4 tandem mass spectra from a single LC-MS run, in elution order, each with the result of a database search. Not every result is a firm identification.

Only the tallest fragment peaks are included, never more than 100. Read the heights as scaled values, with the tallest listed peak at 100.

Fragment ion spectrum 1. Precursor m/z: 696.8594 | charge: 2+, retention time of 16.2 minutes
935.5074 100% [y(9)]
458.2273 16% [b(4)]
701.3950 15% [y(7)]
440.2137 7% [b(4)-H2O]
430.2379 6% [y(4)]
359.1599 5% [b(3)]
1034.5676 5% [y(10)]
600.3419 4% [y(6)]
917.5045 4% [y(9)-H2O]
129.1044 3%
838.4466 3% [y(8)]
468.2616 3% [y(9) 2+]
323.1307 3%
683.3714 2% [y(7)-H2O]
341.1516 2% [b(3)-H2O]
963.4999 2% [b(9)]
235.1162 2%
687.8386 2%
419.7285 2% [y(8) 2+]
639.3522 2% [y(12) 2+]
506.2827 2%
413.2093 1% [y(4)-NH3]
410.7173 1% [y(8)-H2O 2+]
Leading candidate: DDKVPHTGLPGTR
Conf.: almost certain
Matched intensity: 94%
Precursor neutral mass: 1391.704 Da

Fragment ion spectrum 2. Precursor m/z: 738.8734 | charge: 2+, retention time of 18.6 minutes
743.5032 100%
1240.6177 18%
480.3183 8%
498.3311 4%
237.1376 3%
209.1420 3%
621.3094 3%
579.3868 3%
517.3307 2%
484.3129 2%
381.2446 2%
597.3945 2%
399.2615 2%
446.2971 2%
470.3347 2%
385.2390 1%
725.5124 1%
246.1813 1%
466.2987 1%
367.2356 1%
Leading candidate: not identified
Precursor neutral mass: 1475.732 Da

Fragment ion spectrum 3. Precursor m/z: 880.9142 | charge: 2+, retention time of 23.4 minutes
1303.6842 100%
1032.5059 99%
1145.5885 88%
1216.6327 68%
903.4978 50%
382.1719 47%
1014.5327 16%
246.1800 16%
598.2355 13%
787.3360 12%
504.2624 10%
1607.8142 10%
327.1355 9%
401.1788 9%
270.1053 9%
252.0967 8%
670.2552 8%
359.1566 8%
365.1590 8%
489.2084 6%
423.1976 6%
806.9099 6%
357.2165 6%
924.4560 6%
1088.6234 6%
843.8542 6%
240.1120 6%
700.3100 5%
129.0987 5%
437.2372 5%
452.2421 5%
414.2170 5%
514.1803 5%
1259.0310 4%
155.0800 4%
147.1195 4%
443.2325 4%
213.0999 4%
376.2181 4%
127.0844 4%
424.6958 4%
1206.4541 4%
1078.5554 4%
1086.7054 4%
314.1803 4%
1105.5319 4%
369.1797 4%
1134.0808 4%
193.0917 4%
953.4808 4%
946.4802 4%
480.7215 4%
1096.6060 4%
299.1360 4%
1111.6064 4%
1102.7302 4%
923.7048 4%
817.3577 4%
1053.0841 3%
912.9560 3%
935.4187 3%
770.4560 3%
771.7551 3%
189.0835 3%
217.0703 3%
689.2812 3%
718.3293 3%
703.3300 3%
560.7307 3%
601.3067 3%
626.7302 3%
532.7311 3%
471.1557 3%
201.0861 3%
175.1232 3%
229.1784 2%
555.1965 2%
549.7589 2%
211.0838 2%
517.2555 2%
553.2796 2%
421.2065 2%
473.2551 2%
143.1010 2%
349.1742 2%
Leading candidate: unidentified
Precursor neutral mass: 1759.814 Da

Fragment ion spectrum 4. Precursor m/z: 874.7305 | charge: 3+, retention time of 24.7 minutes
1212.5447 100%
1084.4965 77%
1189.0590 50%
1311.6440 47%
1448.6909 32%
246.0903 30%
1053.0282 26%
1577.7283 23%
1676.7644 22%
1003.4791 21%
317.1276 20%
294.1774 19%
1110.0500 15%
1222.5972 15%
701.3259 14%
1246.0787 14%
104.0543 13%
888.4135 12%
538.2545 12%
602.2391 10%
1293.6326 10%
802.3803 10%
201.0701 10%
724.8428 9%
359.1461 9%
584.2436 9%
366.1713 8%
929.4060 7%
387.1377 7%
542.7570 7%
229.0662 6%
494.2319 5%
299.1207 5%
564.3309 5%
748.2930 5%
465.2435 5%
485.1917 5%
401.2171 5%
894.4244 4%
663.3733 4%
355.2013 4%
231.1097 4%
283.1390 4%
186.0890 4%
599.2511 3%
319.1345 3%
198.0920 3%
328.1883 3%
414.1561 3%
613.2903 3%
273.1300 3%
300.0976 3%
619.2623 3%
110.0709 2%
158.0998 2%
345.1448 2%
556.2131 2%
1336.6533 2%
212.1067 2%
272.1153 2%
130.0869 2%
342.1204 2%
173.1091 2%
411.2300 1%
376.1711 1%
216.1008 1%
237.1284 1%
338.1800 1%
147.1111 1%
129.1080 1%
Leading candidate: no confident match
Precursor neutral mass: 2621.170 Da

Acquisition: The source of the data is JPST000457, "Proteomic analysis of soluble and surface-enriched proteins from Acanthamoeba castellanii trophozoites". Trophozoite soluble and surface-enriched protein fractions separated by SDS-PAGE; excised bands in-gel digested; peptides analysed by nanoESI LC-MS/MS. Sample conditions: organism: Acanthamoeba castellanii; material: trophozoite cells; method: SDS-PAGE gel bands, nanoESI LC-MS/MS. Proteins were proteolysed with trypsin.